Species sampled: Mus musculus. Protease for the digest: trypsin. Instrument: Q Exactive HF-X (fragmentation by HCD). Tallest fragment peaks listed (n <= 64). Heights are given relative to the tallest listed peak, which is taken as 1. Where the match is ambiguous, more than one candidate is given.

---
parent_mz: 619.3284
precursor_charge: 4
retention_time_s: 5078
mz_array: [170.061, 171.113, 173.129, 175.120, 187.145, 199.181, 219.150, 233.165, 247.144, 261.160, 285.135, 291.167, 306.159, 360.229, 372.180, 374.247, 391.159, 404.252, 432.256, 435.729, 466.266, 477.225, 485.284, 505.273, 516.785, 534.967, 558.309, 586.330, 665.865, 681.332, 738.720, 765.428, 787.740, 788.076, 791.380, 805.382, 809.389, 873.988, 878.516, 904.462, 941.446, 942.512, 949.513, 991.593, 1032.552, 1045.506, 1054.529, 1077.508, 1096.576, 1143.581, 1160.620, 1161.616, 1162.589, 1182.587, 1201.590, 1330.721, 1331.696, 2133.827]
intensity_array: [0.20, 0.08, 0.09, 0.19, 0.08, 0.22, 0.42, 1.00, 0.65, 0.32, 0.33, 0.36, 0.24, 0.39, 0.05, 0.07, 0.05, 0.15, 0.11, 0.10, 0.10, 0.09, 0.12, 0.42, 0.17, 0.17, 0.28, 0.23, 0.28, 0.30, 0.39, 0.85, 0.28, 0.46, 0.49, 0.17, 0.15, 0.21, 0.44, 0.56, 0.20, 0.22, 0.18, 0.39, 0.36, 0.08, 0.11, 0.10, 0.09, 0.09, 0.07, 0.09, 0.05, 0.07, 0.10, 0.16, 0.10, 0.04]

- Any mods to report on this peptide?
  Modifications to report: none.

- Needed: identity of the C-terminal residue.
  That is lysine (K).

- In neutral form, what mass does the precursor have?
  The calculation (m/z − 1.00728) × 4 returns 2473.284 Da.

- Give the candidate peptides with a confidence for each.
  LFNESHGIFVGLQKIEEELSGK
Conf.: near certain
Close rivals: none

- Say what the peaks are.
  233.165 = a2; 261.160 = b2; 291.167 = y3; 360.229 = internal-IFV; 391.159 = internal-FNE; 404.252 = y4; 516.785 = y9 2+; 665.865 = y12 2+; 738.720 = y20 3+; 787.740 = y21 3+; 788.076 = y21 3+ 13C; 791.380 = y7; 873.988 = y16 2+; 904.462 = y8; 942.512 = y17 2+; 1032.552 = y9; 1045.506 = b9; 1143.581 = y10-NH3; 1160.620 = y10; 1161.616 = y10 13C; 1201.590 = b11; 1330.721 = y12

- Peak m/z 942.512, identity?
  That peak, m/z 942.512, is y17 2+: the last 17 residues (HGIFVGLQKIEEELSGK), charge 2+.